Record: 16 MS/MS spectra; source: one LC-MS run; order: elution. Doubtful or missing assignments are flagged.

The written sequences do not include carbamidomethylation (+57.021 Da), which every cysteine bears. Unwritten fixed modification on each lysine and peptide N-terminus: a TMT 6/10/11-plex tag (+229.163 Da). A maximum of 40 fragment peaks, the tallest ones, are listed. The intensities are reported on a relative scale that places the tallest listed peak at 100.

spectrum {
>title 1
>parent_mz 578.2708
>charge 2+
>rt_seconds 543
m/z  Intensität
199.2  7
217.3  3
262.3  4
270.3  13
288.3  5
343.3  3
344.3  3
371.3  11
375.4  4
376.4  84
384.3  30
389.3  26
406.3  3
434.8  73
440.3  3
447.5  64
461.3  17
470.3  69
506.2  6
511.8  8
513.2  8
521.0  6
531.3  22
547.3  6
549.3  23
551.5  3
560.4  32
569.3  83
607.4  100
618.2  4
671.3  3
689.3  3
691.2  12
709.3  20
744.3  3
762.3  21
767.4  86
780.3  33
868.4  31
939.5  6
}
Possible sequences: no confident match
Precursor neutral mass: 1154.527 Da

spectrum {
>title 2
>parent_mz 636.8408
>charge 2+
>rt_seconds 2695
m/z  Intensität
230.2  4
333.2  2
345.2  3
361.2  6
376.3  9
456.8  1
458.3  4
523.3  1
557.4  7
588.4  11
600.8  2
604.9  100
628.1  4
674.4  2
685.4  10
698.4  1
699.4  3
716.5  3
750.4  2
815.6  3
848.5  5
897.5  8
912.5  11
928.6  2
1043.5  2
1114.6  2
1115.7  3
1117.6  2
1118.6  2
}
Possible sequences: unassigned
Precursor neutral mass: 1271.667 Da

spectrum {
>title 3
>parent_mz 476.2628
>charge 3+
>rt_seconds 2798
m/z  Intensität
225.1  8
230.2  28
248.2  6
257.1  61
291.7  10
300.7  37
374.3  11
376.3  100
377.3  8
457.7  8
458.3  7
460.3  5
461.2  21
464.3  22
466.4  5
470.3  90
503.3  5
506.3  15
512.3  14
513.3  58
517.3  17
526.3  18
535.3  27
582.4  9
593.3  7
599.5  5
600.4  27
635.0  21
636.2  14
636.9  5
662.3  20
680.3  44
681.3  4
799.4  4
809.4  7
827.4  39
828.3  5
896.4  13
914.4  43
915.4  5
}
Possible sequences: {"FESSFSHK": "90%"}
Precursor mass error: +0.5 ppm
Precursor neutral mass: 1425.767 Da
Assignments: y2++ at 257.1, y3++ at 300.7, y4++ at 374.3, y1 at 376.3, b6++ at 457.7, y6++ at 461.2, precursor-H2O+++ at 470.3, b2 at 506.3, y2 at 513.3, y3-H2O at 582.4, b3 at 593.3, y3 at 600.4, b4-H2O at 662.3, b4 at 680.3, b4 13C at 681.3, b5-H2O at 809.4, b5 at 827.4, b5 13C at 828.3, b6-H2O at 896.4, b6 at 914.4, b6 13C at 915.4

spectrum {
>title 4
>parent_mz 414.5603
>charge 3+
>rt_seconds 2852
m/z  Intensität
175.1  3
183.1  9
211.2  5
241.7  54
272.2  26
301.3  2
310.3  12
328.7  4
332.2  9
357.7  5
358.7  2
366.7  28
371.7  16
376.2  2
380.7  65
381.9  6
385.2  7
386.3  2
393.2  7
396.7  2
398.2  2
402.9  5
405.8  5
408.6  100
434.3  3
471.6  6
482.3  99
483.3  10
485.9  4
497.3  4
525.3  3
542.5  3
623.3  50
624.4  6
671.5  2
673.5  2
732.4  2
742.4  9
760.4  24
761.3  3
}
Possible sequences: no reliable match
Precursor neutral mass: 1240.659 Da

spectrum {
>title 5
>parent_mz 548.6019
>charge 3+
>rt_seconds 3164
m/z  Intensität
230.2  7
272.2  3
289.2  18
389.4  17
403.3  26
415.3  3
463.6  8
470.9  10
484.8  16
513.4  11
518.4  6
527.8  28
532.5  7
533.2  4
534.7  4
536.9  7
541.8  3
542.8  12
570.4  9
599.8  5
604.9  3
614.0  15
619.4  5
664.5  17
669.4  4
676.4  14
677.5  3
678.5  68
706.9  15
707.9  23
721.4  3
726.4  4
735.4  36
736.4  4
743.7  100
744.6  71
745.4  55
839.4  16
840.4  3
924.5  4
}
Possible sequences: not identified
Precursor neutral mass: 1642.784 Da

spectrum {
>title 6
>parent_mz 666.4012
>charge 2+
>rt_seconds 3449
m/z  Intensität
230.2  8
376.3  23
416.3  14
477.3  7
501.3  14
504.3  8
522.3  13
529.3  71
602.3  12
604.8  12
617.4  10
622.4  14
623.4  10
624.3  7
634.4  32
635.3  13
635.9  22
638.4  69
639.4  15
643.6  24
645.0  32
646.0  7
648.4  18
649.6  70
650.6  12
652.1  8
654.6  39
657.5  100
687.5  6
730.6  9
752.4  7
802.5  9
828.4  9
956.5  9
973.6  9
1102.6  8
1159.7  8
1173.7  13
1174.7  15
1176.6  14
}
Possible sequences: {"ENELLQK": "70%"}
Precursor neutral mass: 1330.788 Da
Assignments: y1 at 376.3, y2 at 504.3, b3 at 602.3, y3 at 617.4, precursor-H2O++ at 657.5, a4 at 687.5, y4 at 730.6, b5 at 828.4, b6 at 956.5, y6 at 973.6

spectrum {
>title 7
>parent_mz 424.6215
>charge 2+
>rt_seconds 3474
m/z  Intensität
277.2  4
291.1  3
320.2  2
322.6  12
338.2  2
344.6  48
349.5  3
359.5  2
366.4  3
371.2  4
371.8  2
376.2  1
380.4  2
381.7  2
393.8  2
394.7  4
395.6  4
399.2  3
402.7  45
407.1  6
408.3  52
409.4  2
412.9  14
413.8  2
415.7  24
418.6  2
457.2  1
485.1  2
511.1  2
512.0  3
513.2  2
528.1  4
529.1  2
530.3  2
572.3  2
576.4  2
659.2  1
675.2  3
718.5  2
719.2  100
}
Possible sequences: none found
Precursor neutral mass: 847.228 Da

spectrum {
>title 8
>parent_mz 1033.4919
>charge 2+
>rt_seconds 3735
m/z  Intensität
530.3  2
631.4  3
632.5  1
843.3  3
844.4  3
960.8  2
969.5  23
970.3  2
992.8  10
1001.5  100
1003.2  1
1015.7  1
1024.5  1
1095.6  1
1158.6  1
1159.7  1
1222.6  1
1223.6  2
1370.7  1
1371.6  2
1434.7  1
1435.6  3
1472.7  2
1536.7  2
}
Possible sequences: no reliable match
Precursor neutral mass: 2064.969 Da

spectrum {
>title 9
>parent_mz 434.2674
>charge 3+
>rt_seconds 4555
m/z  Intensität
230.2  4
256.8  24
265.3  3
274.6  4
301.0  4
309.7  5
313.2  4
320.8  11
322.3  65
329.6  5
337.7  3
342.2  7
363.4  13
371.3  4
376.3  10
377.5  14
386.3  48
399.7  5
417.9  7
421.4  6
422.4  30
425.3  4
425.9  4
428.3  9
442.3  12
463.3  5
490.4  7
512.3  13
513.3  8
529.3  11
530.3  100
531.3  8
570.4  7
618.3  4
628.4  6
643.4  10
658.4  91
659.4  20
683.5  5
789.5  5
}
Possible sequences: unknown
Precursor neutral mass: 1299.780 Da

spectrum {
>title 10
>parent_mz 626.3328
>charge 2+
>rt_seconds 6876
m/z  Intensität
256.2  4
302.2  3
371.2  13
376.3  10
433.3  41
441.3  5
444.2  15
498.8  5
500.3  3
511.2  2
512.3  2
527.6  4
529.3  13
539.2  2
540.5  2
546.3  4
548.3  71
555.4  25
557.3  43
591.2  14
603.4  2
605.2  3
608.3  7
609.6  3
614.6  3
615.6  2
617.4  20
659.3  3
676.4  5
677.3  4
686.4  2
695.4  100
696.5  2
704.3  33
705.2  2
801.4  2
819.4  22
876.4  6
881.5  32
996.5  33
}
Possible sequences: unassigned
Precursor neutral mass: 1250.651 Da

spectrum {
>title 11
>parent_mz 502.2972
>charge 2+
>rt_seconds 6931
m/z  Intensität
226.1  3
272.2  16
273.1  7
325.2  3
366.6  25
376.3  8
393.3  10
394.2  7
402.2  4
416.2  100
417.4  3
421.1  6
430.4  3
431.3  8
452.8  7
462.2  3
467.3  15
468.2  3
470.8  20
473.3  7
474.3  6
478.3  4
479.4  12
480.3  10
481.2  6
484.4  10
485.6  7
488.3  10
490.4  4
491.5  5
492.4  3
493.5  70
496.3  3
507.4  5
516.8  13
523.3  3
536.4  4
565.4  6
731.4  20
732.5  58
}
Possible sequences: no confident match
Precursor neutral mass: 1002.580 Da

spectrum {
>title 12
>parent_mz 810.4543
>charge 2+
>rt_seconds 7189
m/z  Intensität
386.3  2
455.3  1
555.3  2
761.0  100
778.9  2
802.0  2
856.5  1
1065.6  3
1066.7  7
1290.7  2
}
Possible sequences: unidentified
Precursor neutral mass: 1618.894 Da

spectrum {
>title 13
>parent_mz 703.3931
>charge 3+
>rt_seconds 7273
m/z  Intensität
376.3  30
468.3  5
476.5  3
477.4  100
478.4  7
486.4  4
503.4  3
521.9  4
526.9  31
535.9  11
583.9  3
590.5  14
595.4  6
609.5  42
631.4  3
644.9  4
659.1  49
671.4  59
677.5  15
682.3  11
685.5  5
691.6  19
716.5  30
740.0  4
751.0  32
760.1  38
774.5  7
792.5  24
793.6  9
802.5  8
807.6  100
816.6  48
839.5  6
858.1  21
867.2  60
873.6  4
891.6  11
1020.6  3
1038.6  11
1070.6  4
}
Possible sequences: none found
Precursor neutral mass: 2107.157 Da

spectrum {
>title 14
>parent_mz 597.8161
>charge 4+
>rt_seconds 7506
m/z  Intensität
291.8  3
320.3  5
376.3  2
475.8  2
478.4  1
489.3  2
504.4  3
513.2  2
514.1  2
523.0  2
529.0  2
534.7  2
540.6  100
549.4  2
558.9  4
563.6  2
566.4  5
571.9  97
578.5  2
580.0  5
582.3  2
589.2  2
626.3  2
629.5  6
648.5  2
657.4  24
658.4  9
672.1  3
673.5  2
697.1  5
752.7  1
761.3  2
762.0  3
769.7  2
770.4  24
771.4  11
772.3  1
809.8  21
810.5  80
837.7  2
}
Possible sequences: {"GPESGLPEAQHGFHLLWQR": "85%"}
Precursor mass error: +0.6 ppm
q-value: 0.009
Protein match: KICSTOR complex protein kaptin (KPTN, Q9Y664)
Residues: 342-360
Precursor neutral mass: 2387.235 Da
Assignments: y13+++ at 540.6, b5 at 657.4, b5 13C at 658.4, y11++ at 697.1, b6 at 770.4, b6 13C at 771.4, y13++ at 809.8, b14++ at 837.7

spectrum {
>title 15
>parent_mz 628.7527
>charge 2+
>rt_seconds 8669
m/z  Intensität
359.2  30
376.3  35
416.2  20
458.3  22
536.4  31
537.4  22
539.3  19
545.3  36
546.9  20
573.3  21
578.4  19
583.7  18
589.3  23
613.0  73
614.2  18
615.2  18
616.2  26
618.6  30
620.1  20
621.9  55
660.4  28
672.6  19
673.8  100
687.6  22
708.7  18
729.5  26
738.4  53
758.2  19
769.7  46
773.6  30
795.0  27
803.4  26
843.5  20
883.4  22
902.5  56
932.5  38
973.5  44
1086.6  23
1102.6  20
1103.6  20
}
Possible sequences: no peptide assigned
Precursor neutral mass: 1255.491 Da

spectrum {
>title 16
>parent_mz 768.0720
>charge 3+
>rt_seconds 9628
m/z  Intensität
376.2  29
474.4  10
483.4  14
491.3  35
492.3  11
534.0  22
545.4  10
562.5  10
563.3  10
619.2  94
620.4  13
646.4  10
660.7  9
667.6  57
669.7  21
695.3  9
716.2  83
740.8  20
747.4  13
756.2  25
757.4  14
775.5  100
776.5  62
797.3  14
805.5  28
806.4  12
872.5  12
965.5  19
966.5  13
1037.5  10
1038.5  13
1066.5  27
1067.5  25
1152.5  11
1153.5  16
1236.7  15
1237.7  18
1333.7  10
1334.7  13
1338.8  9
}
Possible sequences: unassigned
Precursor neutral mass: 2301.194 Da

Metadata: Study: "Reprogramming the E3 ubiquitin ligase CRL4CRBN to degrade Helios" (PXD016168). The analysed material came from Homo sapiens. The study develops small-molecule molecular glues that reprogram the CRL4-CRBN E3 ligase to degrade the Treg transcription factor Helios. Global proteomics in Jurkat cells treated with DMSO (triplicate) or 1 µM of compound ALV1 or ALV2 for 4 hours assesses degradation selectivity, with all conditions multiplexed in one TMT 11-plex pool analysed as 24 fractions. Conditions of this sample: run type: fraction series; strain: Jurkat; material: cells; health: T-cell acute lymphoblastic leukemia cell line; time: 4 hours; tmt channels: vehicle (DMSO) x3, ALV1 1 µM, ALV2 1 µM; fraction: 7. Protease: trypsin. The peptide ions were fragmented by CID; the mass spectrometer was Orbitrap Fusion Lumos. Fragment masses are of low resolution, good to about 0.5 m/z.